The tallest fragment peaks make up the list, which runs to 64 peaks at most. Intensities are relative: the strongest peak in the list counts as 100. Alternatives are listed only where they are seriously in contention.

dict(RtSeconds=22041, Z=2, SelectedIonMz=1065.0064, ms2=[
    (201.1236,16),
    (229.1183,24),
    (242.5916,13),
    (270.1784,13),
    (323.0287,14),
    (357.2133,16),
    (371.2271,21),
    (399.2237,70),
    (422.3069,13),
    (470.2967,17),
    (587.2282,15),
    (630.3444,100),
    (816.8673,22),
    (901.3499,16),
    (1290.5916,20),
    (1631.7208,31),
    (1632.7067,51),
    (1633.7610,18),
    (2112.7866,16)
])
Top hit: VELGVPDEMWDDIPAEVSK, 90%
Modifications: none
Calculated monoisotopic mass: 2128.0034 Da
Precursor mass error: -2.4 ppm
Share of listed intensity explained: 58%
Bond coverage: 5 of 18
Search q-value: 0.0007
Protein match: DUF3456 domain-containing protein (TRIADDRAFT_33595, B3SCX2)
Location: 102-120
Stretches of unproven order: V1-E2, L3-G4, P6-E8, M9-I13, P14-K19
Explained peaks: 630.3444 y6+; 399.2237 b4+; 1631.7208 y14+; 229.1183 b2+; 371.2271 a4+; 1290.5916 y11+; 201.1236 a2+; 270.1784 LGV internal

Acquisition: The sample originates from Trichoplax sp. H2. The sample: material: whole animals. The peptides result from digestion with trypsin. Peptides were fragmented with HCD and the spectra were recorded on Q Exactive.